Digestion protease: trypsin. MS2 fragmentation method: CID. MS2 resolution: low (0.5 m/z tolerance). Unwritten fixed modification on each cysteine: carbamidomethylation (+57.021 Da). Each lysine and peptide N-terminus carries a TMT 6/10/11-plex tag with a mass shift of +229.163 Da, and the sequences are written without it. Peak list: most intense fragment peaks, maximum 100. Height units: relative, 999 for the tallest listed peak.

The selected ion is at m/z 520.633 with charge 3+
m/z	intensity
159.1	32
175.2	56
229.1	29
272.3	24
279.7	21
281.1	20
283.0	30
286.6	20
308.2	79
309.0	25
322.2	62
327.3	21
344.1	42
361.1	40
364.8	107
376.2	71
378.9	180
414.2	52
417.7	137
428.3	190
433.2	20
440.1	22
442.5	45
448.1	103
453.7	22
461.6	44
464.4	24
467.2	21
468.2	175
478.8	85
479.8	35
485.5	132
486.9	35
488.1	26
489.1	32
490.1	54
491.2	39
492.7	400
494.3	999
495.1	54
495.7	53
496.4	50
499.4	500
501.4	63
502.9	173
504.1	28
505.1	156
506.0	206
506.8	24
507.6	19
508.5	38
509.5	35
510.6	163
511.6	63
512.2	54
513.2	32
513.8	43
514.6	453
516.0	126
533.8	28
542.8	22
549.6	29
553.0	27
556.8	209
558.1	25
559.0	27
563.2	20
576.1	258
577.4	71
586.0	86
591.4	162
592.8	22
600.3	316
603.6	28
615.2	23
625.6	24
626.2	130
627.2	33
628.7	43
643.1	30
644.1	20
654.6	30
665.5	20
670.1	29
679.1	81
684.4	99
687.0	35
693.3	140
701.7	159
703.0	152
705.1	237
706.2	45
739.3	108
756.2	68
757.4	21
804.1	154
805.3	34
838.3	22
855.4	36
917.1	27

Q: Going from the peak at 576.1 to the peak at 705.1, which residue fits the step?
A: With a residue mass of 129.0, glutamate (E) matches the gap of 129.0.

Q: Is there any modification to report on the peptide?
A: No modification to report.

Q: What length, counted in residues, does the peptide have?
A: The peptide has 11 residues.

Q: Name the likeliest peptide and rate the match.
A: RVSAIVEQSWR (very strong)

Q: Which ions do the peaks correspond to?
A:
361.1,y2
448.1,y3
576.1,y4
705.1,y5
804.1,y6
494.3,y8(2+)
378.9,b5(2+)
855.4,b6
428.3,b6(2+)
492.7,b7(2+)
556.8,b8(2+)
600.3,b9(2+)
693.3,b10(2+)
468.2,b2-NH3
626.2,b4-NH3
591.4,b9-H2O(2+)
684.4,b10-H2O(2+)
514.6,prec-H2O(3+)
159.1,Imm-W
627.2,b4-NH3+i
706.2,y5+i
805.3,y6+i

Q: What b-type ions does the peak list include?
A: b5, b6, b7, b8, b9 and b10.

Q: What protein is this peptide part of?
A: Ubiquitin-conjugating enzyme E2 A (Ube2a, Q9Z255), residues 140 to 150.

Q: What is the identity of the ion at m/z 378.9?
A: Peak m/z 378.9 -> b5(2+): the first 5 residues (RVSAI), charge 2+.

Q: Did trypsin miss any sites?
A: 1 left uncut: after R1.